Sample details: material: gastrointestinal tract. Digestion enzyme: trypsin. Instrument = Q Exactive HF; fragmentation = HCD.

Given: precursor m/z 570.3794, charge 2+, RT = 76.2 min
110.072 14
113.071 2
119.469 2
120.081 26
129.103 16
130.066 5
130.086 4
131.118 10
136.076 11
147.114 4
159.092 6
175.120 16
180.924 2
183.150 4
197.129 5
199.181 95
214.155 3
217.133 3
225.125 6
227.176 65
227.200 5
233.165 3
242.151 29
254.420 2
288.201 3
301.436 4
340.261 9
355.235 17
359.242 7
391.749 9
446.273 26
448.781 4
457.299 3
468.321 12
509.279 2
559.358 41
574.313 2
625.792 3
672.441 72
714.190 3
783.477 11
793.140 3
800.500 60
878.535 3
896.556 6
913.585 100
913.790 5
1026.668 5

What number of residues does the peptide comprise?
Residues: 10.

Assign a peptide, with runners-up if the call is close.
LILQLLSALR
Probability: 99%
Runners-up: none found

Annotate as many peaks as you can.
y1: 175.120
a2: 199.181
int LQ-CO: 214.155
b2: 227.176
int LQ: 242.151
y2: 288.201
b3: 340.261
int ILQ: 355.235
y3: 359.242
y7-H2O++: 391.749
y4: 446.273
y8-NH3++: 448.781
y8++: 457.299
b4: 468.321
y5: 559.358
y6: 672.441
y7-NH3: 783.477
y7: 800.500
y8-NH3: 896.556
y8: 913.585
y9: 1026.668